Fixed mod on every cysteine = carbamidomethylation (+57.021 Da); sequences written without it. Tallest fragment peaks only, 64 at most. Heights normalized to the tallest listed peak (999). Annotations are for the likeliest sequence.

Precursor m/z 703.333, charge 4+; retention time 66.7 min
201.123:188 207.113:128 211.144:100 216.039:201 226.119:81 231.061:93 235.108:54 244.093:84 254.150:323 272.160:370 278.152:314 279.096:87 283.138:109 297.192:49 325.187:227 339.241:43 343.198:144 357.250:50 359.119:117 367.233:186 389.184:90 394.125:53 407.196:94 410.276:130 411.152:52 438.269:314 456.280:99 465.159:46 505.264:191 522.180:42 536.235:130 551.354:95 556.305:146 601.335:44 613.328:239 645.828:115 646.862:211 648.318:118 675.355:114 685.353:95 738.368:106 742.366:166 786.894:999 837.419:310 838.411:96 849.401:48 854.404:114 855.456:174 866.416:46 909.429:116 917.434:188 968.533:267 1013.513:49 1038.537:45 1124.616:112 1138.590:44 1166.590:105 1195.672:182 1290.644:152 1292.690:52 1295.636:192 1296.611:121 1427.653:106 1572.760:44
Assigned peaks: y13^2 (786.894); b3 (272.160); b3-H2O (254.150); b5-H2O (438.269); y2 (278.152); y14^2 (837.419); internal SL (201.123); y15^2 (917.434); b4-H2O (367.233); y10 (1290.644); internal ASLA (343.198); y4 (536.235); internal AY-CO (207.113); internal DDQ (359.119); y7 (909.429); y10^2 (645.828); internal PAN (283.138); y12^2 (738.368); b5 (456.280); y3 (407.196); internal DD (231.061); y3-H2O (389.184); internal YD (279.096); internal DQ (244.093); internal QP (226.119); internal AY (235.108); internal YDD (394.125); b8 (849.401); internal AYDD (465.159); b6-H2O (601.335); y13 (1572.760); internal YDDQ (522.180)
Suggested sequence: LASLAYDDQCTPANPRQPYIEEMK (prob. 0.99)
Chemical formula: C121H188N32O41S2
Explained intensity: 57%
Bond coverage: 12 of 23
Neutral mass: 2809.303 Da
Order not shown by the fragments: L1-S3, L4-A5, Y6-D8, A13-N14, P15-Q17, P18-I20, M23-K24
Looks chimeric with: IPAGVLLEGPPGTGK (2+, m/z 703.41): b2 (211.144); b6 (551.354); y6 (556.305); y7 (613.328); y8 (742.366); y9 (855.456); y10 (968.533); y13 (1195.672)

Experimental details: The sample originates from Streptococcus mutans serotype C. Experimental condition: material: cytoplasmic membrane; medium: Terleckyj defined medium; genotype: srtA deletion. The peptides come from proteins digested with trypsin. The spectra were recorded on Q Exactive HF.